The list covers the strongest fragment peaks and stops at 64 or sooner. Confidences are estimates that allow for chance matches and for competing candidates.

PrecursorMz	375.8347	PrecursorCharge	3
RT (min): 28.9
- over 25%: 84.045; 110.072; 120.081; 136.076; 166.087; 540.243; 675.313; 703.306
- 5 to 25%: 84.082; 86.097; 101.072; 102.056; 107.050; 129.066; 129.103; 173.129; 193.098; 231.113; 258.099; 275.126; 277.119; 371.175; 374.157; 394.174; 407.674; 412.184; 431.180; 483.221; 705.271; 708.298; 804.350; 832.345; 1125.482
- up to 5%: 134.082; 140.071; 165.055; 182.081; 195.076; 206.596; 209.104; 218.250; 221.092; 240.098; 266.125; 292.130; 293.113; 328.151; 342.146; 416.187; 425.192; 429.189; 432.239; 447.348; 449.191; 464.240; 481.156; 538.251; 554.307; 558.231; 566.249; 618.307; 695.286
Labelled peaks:
m/z 166.087: y1
m/z 275.126: b2
m/z 412.184: b3
m/z 206.596: b3++
m/z 483.221: b4
m/z 540.243: b5
m/z 703.306: b6
m/z 832.345: b7
m/z 277.119: y2-NH3
m/z 394.174: b3-H2O
m/z 407.674: b7-H2O++
m/z 675.313: a6
m/z 804.350: a7
m/z 1125.482: precursor
m/z 129.066: internal-AG
m/z 193.098: internal-GY-CO
m/z 209.104: internal-HA
m/z 221.092: internal-GY
m/z 266.125: internal-HAG
m/z 292.130: internal-AGY
m/z 293.113: internal-YE
m/z 429.189: internal-HAGY
m/z 84.045: E-H2O immonium
m/z 101.072: Q immonium
m/z 102.056: E immonium
m/z 110.072: H immonium
m/z 120.081: F immonium
m/z 136.076: Y immonium
Leading candidate: HHHAGYEQF
Confidence in the match: confident, 99%
Runners-up: none close
Modified residues: none | Molecular formula: C51H64N16O14 | Calculated monoisotopic mass: 1124.4788 Da | Mass error: +3.1 ppm | Organism: Homo sapiens

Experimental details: Sampled organism(s): Homo sapiens. The sample: extract: MHC class I immunoprecipitated peptides. Data were acquired on peptides that had not been treated with a protease. MS instrument: orbitrap.